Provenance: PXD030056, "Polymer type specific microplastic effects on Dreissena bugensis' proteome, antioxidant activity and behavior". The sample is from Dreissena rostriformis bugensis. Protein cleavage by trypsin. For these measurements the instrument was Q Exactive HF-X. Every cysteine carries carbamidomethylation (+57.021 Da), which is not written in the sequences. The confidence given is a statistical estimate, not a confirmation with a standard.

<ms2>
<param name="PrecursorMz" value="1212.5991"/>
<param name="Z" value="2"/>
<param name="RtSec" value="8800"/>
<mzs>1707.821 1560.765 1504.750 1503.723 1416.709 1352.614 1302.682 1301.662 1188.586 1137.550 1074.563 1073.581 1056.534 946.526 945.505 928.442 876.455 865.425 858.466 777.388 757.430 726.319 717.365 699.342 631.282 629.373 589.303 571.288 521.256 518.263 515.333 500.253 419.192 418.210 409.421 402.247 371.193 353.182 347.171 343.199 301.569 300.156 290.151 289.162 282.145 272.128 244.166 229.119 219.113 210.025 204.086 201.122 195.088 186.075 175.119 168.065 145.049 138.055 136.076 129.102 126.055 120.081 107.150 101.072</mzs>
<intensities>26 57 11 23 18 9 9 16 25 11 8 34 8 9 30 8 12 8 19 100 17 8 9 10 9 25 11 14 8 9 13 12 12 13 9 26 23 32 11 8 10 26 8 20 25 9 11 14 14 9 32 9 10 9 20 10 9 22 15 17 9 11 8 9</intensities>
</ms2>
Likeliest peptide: EVAAFAQFGSDLDQSTQNLLNR
Estimated confidence: 99%
Lower-ranked matches: none
Calculated mass: 2423.1717 Da | Precursor error: +4.9 ppm | Share of listed intensity explained: 61% | Backbone bonds with an ion: 20 of 21 | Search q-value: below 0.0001 | Protein match: ATP synthase alpha subunit C-terminal domain-containing protein (DPMN_112919, A0A9D4QQG4) | Residues: 10-31 | Observed mass: 2423.184 Da
Annotated peaks: 175.119 (y1), 289.162 (y2), 402.247 (y3), 515.333 (y4), 629.373 (y5), 757.430 (y6), 858.466 (y7), 945.505 (y8), 1073.581 (y9), 1188.586 (y10), 1301.662 (y11), 1416.709 (y12), 1503.723 (y13), 1560.765 (y14), 1707.821 (y15), 229.119 (b2), 300.156 (b3), 371.193 (b4), 518.263 (b5), 589.303 (b6), 717.365 (b7), 1056.534 (y9-NH3), 282.145 (b3-H2O), 353.182 (b4-H2O), 500.253 (b5-H2O), 571.288 (b6-H2O), 699.342 (b7-H2O), 201.122 (a2), 343.199 (a4), 219.113 (internal AF), 290.151 (internal AAF), 347.171 (internal FAQ), 418.210 (internal AFAQ), 101.072 (imm. Q), 120.081 (imm. F)